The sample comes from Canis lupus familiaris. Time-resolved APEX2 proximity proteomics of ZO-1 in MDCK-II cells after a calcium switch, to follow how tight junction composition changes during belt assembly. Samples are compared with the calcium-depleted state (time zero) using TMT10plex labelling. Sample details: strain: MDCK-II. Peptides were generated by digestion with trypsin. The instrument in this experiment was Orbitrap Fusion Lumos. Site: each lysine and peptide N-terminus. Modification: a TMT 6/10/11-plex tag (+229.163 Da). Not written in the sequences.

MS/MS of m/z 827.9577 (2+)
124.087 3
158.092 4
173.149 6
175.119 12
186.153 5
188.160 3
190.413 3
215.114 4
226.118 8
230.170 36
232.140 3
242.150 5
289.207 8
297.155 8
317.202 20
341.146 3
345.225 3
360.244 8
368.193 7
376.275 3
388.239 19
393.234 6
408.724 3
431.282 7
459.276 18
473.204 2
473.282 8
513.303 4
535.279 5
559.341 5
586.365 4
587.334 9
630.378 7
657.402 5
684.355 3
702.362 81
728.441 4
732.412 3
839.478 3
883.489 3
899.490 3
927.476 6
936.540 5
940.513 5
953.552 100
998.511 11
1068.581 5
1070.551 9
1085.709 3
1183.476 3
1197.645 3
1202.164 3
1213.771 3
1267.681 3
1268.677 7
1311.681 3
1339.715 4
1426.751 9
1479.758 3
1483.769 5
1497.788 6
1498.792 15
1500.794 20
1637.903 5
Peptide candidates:
1) SAAQDPQAALGALGR	0.99
Mods: only the fixed ones
Calculated monoisotopic mass: 1653.9001 Da
Precursor error: +0.4 ppm
Intensity explained: 71%
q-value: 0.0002
Neutral mass: 1653.901 Da
What each peak is:
  953.552 y10
  702.362 b5
  230.170 whole tag
  317.202 b1
  388.239 b2
  459.276 b3
  175.119 y1
  998.511 b8
  587.334 b4
  226.118 PQ internal
  360.244 a2
  297.155 PQA internal
  289.207 a1
  473.282 y5
  368.193 PQAA internal
  431.282 a3
  927.476 b7
  1068.581 y11
  559.341 a4
  657.402 y7
  242.150 ALG internal
  215.114 y2-NH3
  158.092 y1-NH3
  728.441 y8
  586.365 y6
  1267.681 y13
  839.478 y9-NH3
  684.355 b5-H2O
  232.140 y2
  345.225 y3
  341.146 QDP internal